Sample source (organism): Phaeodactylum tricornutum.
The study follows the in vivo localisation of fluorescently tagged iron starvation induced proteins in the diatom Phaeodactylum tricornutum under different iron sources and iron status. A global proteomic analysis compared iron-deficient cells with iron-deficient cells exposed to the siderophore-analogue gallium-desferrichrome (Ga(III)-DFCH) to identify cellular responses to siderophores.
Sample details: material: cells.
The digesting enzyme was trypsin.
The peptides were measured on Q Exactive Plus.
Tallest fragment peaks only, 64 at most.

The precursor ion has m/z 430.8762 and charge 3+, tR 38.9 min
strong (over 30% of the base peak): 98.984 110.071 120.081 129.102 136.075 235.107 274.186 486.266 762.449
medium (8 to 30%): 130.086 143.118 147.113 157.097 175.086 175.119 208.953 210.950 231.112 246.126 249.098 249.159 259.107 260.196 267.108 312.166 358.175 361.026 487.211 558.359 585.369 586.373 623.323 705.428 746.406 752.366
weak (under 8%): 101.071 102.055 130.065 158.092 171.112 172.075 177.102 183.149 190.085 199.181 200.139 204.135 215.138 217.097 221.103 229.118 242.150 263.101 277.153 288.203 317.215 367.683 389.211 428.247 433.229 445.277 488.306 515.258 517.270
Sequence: DFYIEHPDVR [0.99]
Mods: none | Elemental formula: C59H83N15O18 | Theoretical neutral mass: 1289.6041 Da | Precursor mass error: +2.1 ppm | Bonds covered: 8 of 9 | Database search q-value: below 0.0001 | From protein: RNA helicase (PHATRDRAFT_17862, B7FQS8) | Order taken from the database: D1-F2
Ions assigned:
102.06 → imm. E
110.07 → imm. H
120.08 → imm. F
136.08 → imm. Y
158.09 → y1-NH3
175.12 → y1
235.11 → a2
249.10 → int. EH-H2O
249.16 → int. YI-CO
263.10 → b2
267.11 → int. EH
274.19 → y2
277.15 → int. YI
312.17 → y5 2+
367.68 → y6-H2O 2+
389.21 → y3
433.23 → y7 2+
486.27 → y4
623.32 → y5
752.37 → y6